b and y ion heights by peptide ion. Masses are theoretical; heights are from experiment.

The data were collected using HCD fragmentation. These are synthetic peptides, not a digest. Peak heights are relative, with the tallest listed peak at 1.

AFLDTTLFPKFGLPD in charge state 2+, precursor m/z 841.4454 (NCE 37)
219.113  0.35 "b2"
231.098  1.00 "y2"
332.197  0.06 "b3"
344.182  0.02 "y3"
447.224  0.03 "b4"
548.271  0.02 "y5"
649.319  0.01 "b6"
773.419  0.05 "y7"
920.488  0.02 "y8"

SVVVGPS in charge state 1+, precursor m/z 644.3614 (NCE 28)
106.050  0.01 "y1"
187.108  0.07 "b2"
203.103  0.40 "y2"
260.124  0.23 "y3"
286.176  0.46 "b3"
359.193  0.40 "y4"
385.245  0.26 "b4"
442.266  0.38 "b5"
458.261  0.12 "y5"
539.319  1.00 "b6"

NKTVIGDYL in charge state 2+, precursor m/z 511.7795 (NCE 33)
132.102  0.94 "y1"
243.145  0.51 "b2"
295.165  0.79 "y2"
344.193  0.26 "b3"
364.701  0.03 "b7^2"
410.192  0.02 "y3"
443.261  0.50 "b4"
467.214  0.03 "y4"
556.345  0.37 "b5"
580.298  0.09 "y5"
613.367  0.11 "b6"
728.394  1.00 "b7"
891.457  0.17 "b8"
908.509  0.04 "y8"

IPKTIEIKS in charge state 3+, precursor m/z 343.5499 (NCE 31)
106.050  0.14 "y1"
234.145  1.00 "y2"
339.239  0.05 "b3"
347.229  0.43 "y3"
409.753  0.19 "y7^2"
440.287  0.16 "b4"
458.279  0.73 "y8^2"
476.271  0.24 "y4"
589.356  0.19 "y5"
682.413  0.51 "b6"
690.403  0.70 "y6"
818.498  0.35 "y7"

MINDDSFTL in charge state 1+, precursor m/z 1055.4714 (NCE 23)
359.175  0.15 "b3"
474.202  0.15 "b4"
589.229  0.50 "b5"
676.261  0.60 "b6"
697.304  0.10 "y6"
811.347  0.48 "y7"
823.329  0.71 "b7"
924.377  1.00 "b8"

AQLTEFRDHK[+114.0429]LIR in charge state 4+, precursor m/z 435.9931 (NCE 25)
175.119  0.03 "y1"
200.103  0.17 "b2"
288.203  0.03 "y2"
322.216  0.02 "y4^2"
390.746  0.05 "y5^2"
400.232  0.07 "y8^3"
401.287  0.05 "y3"
414.235  0.03 "b4"
443.246  0.02 "y9^3"
476.928  0.25 "y10^3"
514.623  1.00 "y11^3"
526.310  0.03 "y7^2"
557.309  0.04 "y12^3"
599.844  0.09 "y8^2"
643.425  0.02 "y4"
664.365  0.25 "y9^2"
714.889  0.34 "y10^2"
835.460  0.02 "y12^2"

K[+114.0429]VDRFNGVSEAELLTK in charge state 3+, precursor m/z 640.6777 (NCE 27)
147.113  0.07 "y1"
248.160  0.15 "y2"
307.174  0.02 "b4^2"
342.214  0.05 "b2"
361.245  0.08 "y3"
380.709  0.02 "b5^2"
437.730  0.17 "b6^2"
445.745  0.10 "y8^2"
457.241  0.04 "b3"
466.241  0.44 "b7^2"
474.329  0.08 "y4"
495.279  0.02 "y9^2"
515.775  0.36 "b8^2"
559.291  0.12 "b9^2"
603.371  0.13 "y5"
613.342  0.02 "b4"
623.812  0.07 "b10^2"
659.331  0.07 "b11^2"
674.408  0.35 "y6"
723.852  0.12 "b12^2"
732.396  0.05 "y13^2"
760.410  0.05 "b5"
780.394  0.05 "b13^2"
789.910  0.31 "y14^2"
803.451  0.20 "y7"
836.936  0.01 "b14^2"
839.444  0.10 "y15^2"
874.453  0.11 "b6"
887.460  0.01 "b15^2"
890.483  1.00 "y8"
931.474  0.27 "b7"
989.551  0.04 "y9"
1030.543  0.13 "b8"
1046.573  0.07 "y10"
1117.575  0.03 "b9"
1160.616  0.01 "y11"

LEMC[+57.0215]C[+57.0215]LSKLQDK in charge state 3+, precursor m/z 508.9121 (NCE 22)
243.134  0.25 "b2"
496.266  0.01 "y8^2"
576.281  0.10 "y9^2"
641.801  1.00 "y10^2"
706.323  0.31 "y11^2"

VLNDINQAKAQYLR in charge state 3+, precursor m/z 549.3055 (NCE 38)
175.119  0.38 "y1"
213.160  0.25 "b2"
288.203  0.13 "y2"
442.230  0.17 "b4"
451.266  0.33 "y3"
555.314  0.04 "b5"
579.325  0.33 "y4"
650.362  1.00 "y5"
660.357  0.04 "y11^2"
717.378  0.04 "y12^2"
778.457  0.05 "y6"
849.494  0.08 "y7"
1091.596  0.67 "y9"
1204.680  0.08 "y10"
1319.707  0.05 "y11"

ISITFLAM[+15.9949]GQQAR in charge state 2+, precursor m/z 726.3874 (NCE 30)
175.119  0.11 "y1"
201.123  0.30 "b2"
246.156  0.10 "y2"
314.207  0.04 "b3"
353.669  0.02 "y6^2"
374.215  0.12 "y3"
389.187  0.05 "y7^2"
415.255  0.16 "b4"
445.729  0.06 "y8^2"
502.273  0.08 "y4"
519.263  0.07 "y9^2"
559.295  0.47 "y5"
562.324  0.09 "b5"
569.787  0.06 "y10^2"
626.329  0.02 "y11^2"
706.330  0.41 "y6"
777.367  1.00 "y7"
890.451  0.73 "y8"
1037.520  0.54 "y9"
1138.567  0.52 "y10"
1251.651  0.06 "y11"
1338.683  0.07 "y12"

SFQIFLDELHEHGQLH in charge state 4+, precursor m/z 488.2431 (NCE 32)
156.077  1.00 "y1"
235.108  0.35 "b2"
269.161  0.17 "y2"
363.166  0.35 "b3"
429.204  0.28 "y7^2"
454.241  0.21 "y4"
476.250  0.15 "b4"
485.746  0.21 "y8^2"
550.268  0.18 "y9^2"
591.300  0.22 "y5"
607.781  0.90 "y10^2"
623.319  0.05 "b5"
664.323  0.52 "y11^2"
720.342  0.18 "y6"
737.857  0.38 "y12^2"
857.401  0.17 "y7"
970.485  0.04 "y8"
1214.555  0.04 "y10"

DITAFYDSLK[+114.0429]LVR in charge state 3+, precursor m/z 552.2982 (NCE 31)
175.119  0.32 "y1"
229.118  0.46 "b2"
274.187  0.27 "y2"
315.208  0.06 "y4^2"
330.166  0.12 "b3"
371.750  0.05 "y5^2"
387.271  0.35 "y3"
415.266  0.07 "y6^2"
472.780  0.06 "y7^2"
554.311  0.24 "y8^2"
627.846  0.56 "y9^2"
629.409  0.45 "y4"
663.364  0.12 "y10^2"
713.888  0.28 "y11^2"
742.493  0.16 "y5"
829.525  0.45 "y6"
944.552  1.00 "y7"
1107.616  0.70 "y8"
1254.684  0.20 "y9"

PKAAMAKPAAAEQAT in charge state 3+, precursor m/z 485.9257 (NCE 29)
120.066  1.00 "y1"
191.103  0.26 "y2"
226.155  0.48 "b2"
297.192  0.16 "b3"
349.705  0.08 "b7^2"
368.229  0.16 "b4"
398.231  0.02 "b8^2"
433.749  0.05 "b9^2"
469.268  0.21 "b10^2"
499.270  0.19 "b5"
504.787  0.54 "b11^2"
569.308  0.80 "b12^2"
570.307  0.44 "b6"
633.337  0.69 "b13^2"
668.856  0.24 "b14^2"
698.402  0.16 "b7"
866.492  0.03 "b9"
937.529  0.06 "b10"
1008.566  0.04 "b11"
1137.609  0.09 "b12"

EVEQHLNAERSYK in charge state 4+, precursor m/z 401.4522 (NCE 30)
147.113  0.45 "y1"
229.118  0.06 "b2"
277.158  0.11 "y4^2"
310.176  0.08 "y2"
341.680  0.06 "y5^2"
373.196  0.68 "y9^3"
377.198  0.43 "y6^2"
397.208  0.08 "y3"
425.706  0.21 "b7^2"
434.220  0.70 "y7^2"
458.897  0.11 "y11^3"
461.225  0.08 "b8^2"
486.232  0.11 "b12^3"
490.762  0.92 "y8^2"
553.309  0.13 "y4"
559.291  1.00 "y9^2"
623.320  0.04 "y10^2"
647.313  0.04 "b11^2"
682.352  0.19 "y5"
687.842  0.04 "y11^2"
736.362  0.06 "b6"
753.389  0.36 "y6"
850.405  0.09 "b7"
867.432  0.47 "y7"
980.516  0.17 "y8"